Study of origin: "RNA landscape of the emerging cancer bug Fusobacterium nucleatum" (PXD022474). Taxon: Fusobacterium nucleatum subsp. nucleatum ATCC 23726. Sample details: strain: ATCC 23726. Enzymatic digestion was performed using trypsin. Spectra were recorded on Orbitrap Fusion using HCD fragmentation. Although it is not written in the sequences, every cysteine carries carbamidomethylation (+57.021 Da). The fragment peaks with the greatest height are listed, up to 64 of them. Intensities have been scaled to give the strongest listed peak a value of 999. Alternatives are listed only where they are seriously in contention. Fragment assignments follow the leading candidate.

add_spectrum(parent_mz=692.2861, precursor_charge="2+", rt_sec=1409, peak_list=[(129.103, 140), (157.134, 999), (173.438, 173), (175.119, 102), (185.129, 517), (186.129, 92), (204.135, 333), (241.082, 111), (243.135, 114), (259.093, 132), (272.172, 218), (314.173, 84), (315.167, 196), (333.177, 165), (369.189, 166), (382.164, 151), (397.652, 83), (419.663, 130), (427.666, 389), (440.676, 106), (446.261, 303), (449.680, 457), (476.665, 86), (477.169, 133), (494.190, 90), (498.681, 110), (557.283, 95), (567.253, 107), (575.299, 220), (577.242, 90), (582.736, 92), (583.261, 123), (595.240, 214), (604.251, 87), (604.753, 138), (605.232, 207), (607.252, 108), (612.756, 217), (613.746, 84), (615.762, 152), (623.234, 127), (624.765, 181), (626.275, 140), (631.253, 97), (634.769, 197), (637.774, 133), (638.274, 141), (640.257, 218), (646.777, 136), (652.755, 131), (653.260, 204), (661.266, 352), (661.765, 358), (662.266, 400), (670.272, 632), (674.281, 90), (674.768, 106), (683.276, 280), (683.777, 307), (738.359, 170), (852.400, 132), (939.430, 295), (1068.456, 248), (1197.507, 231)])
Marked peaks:
- 175.12: y1
- 272.17: y2
- 1197.51: y11
- 634.77: y12^2
- 623.23: b6
- 369.19: y3-17
- 498.68: y9-17^2
- 605.23: b6-18
- 595.24: a6
- 683.28: precursor-18^2
- 683.78: precursor-17^2
Call: DALADVCTGGNPR with a calcium ion in place of two protons (+37.947 Da) (unlocalised)
Match probability: 30%